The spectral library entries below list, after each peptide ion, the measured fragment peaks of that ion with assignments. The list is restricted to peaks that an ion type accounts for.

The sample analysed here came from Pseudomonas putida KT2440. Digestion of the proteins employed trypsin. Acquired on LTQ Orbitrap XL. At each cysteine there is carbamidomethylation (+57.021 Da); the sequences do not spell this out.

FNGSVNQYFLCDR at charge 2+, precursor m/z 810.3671
mz 120.08 abund 0.723 "imm. F"
mz 136.08 abund 0.161 "imm. Y"
mz 175.12 abund 0.299 "y1"
mz 262.12 abund 0.269 "b2"
mz 319.14 abund 0.046 "b3"
mz 388.16 abund 0.052 "b4-H2O"
mz 450.18 abund 0.364 "y3"
mz 563.26 abund 0.314 "y4"
mz 710.33 abund 0.547 "y5"
mz 873.39 abund 0.627 "y6"
mz 1001.44 abund 0.298 "y7"
mz 1115.50 abund 1.000 "y8"
mz 1214.57 abund 0.237 "y9"
mz 1358.62 abund 0.309 "y11"
Conf.: secure, 99%

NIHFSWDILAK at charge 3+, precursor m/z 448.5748
mz 110.07 abund 0.467 "imm. H"
mz 120.08 abund 0.270 "imm. F"
mz 129.10 abund 0.448 "y1-H2O"
mz 130.09 abund 0.285 "y1-NH3"
mz 147.11 abund 0.708 "y1"
mz 159.09 abund 0.869 "imm. W"
mz 200.14 abund 0.419 "a2"
mz 201.12 abund 0.375 "y2-NH3"
mz 218.15 abund 1.000 "y2"
mz 229.12 abund 0.171 "DI internal"
mz 285.13 abund 0.108 "HF internal"
mz 331.23 abund 0.907 "y3"
mz 342.20 abund 0.042 "DIL internal"
mz 365.19 abund 0.315 "b3"
mz 444.32 abund 0.446 "y4"
mz 512.26 abund 0.081 "b4"
mz 559.34 abund 0.583 "y5"
mz 599.29 abund 0.082 "b5"
mz 900.41 abund 0.086 "b7"
Conf.: secure, 99%

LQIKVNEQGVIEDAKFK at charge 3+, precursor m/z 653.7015
mz 147.11 abund 0.273 "y1"
mz 225.12 abund 0.055 "b2-NH3"
mz 242.15 abund 0.710 "b2"
mz 493.31 abund 0.168 "y4"
mz 505.79 abund 0.053 "b9²⁺"
mz 608.34 abund 0.210 "y5"
mz 737.38 abund 0.581 "y6"
mz 850.47 abund 1.000 "y7"
mz 859.48 abund 0.120 "y15²⁺"
mz 1006.55 abund 0.331 "y9"
mz 1010.56 abund 0.127 "b9"
Conf.: secure, 99%

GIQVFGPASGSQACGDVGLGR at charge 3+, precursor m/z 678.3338
mz 143.12 abund 0.156 "a2"
mz 171.11 abund 0.178 "b2"
mz 175.12 abund 0.263 "y1"
mz 232.14 abund 0.259 "y2"
mz 299.17 abund 1.000 "b3"
mz 398.24 abund 0.177 "b4"
mz 402.25 abund 0.473 "y4"
mz 501.31 abund 0.290 "y5"
mz 673.36 abund 0.531 "y7"
mz 833.39 abund 0.614 "y8"
mz 904.43 abund 0.763 "y9"
Conf.: secure, 99%